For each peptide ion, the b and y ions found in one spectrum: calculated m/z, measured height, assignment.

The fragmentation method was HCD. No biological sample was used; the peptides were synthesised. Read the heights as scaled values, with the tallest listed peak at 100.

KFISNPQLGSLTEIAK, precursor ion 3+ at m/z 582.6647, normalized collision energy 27
<peaks>
(818.462,100) (y8+)
(815.441,55) (b7+)
(931.546,52) (y9+)
(590.330,44) (b5+)
(578.832,34) (y11++)
(561.324,24) (y5+)
(344.195,21) (b6++)
(408.224,20) (b7++)
(761.440,20) (y7+)
(147.113,12) (y1+)
(674.408,12) (y6+)
(389.255,11) (b3+)
(464.766,9) (b8++)
(218.150,6) (y2+)
(331.234,5) (y3+)
(460.277,4) (y4+)
(476.287,4) (b4+)
(687.382,4) (b6+)
(466.277,3) (y9++)
(493.277,3) (b9++)
(928.525,3) (b8+)
(985.547,3) (b9+)
(1072.579,3) (b10+)
(735.912,2) (y14++)
(1059.604,2) (y10+)
</peaks>

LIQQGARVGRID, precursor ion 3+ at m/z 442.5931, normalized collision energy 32
<peaks>
(550.302,100) (y10++)
(606.844,40) (y11++)
(486.273,16) (y9++)
(422.243,7) (y8++)
(460.251,4) (y4+)
(559.320,4) (y5+)
(227.175,2) (b2+)
(247.129,1) (y2+)
</peaks>

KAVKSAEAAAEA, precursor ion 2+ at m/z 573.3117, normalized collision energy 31
<peaks>
(927.526,100) (b10+)
(856.489,70) (b9+)
(428.748,63) (b9++)
(464.267,59) (b10++)
(528.788,57) (b11++)
(785.452,32) (b8+)
(219.098,25) (y2+)
(299.208,24) (b3+)
(290.135,17) (y3+)
(393.229,17) (b8++)
(714.414,17) (b7+)
(427.303,10) (b4+)
(200.139,6) (b2+)
(585.372,6) (b6+)
(432.209,5) (y5+)
(946.484,5) (y10+)
(1017.521,5) (y11+)
(1056.568,5) (b11+)
(361.172,3) (y4+)
(847.416,3) (y9+)
(632.289,2) (y7+)
</peaks>

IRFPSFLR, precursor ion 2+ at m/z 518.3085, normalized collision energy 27
<peaks>
(766.425,100) (y6+)
(175.119,96) (y1+)
(861.498,56) (b7+)
(619.356,51) (y5+)
(270.192,47) (b2+)
(748.414,36) (b6+)
(435.271,28) (y3+)
(288.203,17) (y2+)
(383.716,16) (y6++)
(417.261,16) (b3+)
(461.767,16) (y7++)
(310.182,7) (y5++)
</peaks>